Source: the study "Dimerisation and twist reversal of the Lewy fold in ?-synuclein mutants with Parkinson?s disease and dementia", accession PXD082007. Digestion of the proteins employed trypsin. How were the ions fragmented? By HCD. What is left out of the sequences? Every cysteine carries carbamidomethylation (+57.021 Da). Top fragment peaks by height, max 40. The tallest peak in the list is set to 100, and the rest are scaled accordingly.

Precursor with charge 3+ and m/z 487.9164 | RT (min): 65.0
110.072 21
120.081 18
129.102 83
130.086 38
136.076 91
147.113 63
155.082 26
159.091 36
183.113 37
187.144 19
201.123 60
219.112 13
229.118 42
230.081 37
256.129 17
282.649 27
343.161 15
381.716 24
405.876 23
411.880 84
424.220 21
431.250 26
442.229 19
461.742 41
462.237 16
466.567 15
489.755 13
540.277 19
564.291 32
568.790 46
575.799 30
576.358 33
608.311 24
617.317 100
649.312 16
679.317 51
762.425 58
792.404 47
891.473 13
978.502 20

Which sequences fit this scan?
1. LDPGTSVLDTCRK (prob. 99%)

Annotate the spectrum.
617.317 = y11^2, 411.880 = y11^3, 129.102 = y1-18, 147.113 = y1, 201.123 = a2, 679.317 = y5, 792.404 = y6, 568.790 = y10^2, 229.118 = b2, 130.086 = y1-17, 564.291 = y4, 282.649 = y4^2, 155.082 = internal PG, 608.311 = y11-18^2, 978.502 = y8, 540.277 = y9^2, 442.229 = internal PGTSV, 256.129 = internal PGT, 649.312 = b12-18^2, 343.161 = internal PGTS, 489.755 = y8^2, 891.473 = y7